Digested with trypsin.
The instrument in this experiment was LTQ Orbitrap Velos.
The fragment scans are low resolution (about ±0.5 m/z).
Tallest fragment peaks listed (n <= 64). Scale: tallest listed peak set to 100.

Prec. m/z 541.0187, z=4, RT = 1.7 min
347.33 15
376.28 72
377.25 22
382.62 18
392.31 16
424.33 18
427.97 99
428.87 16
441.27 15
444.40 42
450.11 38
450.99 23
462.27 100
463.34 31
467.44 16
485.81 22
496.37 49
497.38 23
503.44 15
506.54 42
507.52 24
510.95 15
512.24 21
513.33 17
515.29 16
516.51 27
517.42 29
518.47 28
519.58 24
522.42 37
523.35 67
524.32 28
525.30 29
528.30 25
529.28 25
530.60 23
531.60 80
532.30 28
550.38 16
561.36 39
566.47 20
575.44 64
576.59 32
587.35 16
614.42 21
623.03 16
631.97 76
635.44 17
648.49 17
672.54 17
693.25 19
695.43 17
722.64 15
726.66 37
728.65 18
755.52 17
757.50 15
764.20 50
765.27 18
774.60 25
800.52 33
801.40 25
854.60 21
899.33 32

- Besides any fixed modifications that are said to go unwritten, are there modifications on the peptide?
  None to report.

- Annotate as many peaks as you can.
  347.33 y3 | 444.40 b5 | 462.27 y4 | 463.34 y4 M+1 | 515.29 b6 | 550.38 b12(2+) | 561.36 y5 | 575.44 y11(2+) | 614.42 b7 | 631.97 y12(2+) | 635.44 b14(2+) | 648.49 y6 | 693.25 b15(2+) | 757.50 b16(2+) | 774.60 y15(2+) | 800.52 b9 | 899.33 b10 or b19-H2O(2+)

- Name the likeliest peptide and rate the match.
  DAGSIAVGEVISAVDESVDATR
Certainty: 0.99

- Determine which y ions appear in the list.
  y3, y4, y5, y6, y11, y12 and y15.